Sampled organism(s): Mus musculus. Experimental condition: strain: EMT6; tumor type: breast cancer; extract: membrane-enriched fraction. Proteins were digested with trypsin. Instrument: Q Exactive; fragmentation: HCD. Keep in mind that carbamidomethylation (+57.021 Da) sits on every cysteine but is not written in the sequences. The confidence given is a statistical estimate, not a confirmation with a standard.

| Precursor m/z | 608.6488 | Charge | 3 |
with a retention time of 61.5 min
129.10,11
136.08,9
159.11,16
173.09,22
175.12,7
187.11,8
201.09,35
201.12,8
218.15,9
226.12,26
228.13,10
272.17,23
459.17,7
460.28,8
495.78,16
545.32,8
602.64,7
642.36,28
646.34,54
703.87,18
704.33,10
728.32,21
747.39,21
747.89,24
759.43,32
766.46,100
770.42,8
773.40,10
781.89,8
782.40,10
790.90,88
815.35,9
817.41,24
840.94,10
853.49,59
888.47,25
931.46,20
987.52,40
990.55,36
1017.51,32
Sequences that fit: {"GSVSSTSEVHSPPNIGLR": "90%"}
Elemental formula: C76H126N24O28
Cleavages seen: 8 of 17
Observed mass: 1822.925 Da
Residues whose order the peaks leave open: G1-V3, T6-E8, P12-L17
What each peak is: internal SV-28 = 159.11, y_1 = 175.12, internal SV = 187.11, b_3-18 = 226.12, internal NI = 228.13, y_9^2+ = 495.78, y_10^2+ = 545.32, prec-18^3+ = 602.64, y_13^2+ = 703.87, y_14^2+ = 747.39, y_14^2+ M+1 = 747.89, y_7 = 766.46, y_15-18^2+ = 781.89, y_15-17^2+ = 782.40, y_15^2+ = 790.90, y_8 = 853.49, y_9 = 990.55